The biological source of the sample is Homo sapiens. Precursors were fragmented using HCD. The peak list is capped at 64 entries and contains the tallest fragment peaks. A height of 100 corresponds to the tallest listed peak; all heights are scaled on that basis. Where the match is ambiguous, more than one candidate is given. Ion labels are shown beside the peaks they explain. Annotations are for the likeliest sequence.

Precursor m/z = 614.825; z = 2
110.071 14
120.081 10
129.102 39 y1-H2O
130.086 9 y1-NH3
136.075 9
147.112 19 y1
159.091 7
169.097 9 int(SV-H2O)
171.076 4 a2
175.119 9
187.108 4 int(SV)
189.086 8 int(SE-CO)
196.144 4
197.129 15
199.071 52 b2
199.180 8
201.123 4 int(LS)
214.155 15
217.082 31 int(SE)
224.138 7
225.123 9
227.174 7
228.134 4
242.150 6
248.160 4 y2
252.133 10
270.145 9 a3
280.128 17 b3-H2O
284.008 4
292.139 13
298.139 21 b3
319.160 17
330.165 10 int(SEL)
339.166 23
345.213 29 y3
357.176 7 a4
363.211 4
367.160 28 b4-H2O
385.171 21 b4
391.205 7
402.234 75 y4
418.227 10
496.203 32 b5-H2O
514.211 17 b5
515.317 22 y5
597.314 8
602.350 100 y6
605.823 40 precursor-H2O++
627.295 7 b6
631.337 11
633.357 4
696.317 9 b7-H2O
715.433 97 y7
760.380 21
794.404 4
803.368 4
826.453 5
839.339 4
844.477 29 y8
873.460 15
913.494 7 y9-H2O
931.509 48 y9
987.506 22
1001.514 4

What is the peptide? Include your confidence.
#1 [Gln->pyro-Glu]-QSVSELSLGPTK, very high

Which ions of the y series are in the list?
y1, y2, y3, y4, y5, y6, y7, y8 and y9.